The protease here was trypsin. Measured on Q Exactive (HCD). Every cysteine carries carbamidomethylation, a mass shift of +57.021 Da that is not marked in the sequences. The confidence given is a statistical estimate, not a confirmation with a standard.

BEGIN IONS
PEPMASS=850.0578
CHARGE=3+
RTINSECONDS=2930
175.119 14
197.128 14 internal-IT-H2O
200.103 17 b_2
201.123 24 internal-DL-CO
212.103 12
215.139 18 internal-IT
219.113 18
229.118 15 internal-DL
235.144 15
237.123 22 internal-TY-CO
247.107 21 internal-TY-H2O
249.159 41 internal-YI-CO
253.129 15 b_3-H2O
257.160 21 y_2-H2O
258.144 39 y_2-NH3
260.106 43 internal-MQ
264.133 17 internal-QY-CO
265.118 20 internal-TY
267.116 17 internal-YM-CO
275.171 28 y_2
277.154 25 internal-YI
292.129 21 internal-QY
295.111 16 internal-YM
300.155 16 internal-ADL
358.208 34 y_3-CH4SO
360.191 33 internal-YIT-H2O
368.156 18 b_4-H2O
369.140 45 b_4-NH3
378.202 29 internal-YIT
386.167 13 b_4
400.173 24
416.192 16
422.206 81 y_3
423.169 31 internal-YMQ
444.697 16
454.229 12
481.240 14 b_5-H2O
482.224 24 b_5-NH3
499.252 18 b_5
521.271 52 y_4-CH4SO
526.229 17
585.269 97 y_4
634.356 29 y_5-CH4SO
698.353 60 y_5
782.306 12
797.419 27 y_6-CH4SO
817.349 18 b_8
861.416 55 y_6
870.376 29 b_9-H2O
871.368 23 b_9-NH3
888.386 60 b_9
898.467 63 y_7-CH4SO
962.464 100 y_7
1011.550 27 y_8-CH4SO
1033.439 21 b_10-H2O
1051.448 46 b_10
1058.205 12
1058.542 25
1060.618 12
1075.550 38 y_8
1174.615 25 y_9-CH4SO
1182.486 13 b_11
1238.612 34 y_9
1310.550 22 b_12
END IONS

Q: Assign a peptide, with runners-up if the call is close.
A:
1. QAADLCTGAYMQYITYLYM[Oxidation]QK, probability 0.99

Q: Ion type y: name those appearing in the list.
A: y2, y3, y4, y5, y6, y7, y8 and y9.

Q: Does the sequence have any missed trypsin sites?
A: None.

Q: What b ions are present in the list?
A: b2, b4, b5, b8, b9, b10, b11 and b12.

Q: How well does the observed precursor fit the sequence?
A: A theoretical m/z of 850.0567 puts the error at +1.2 ppm.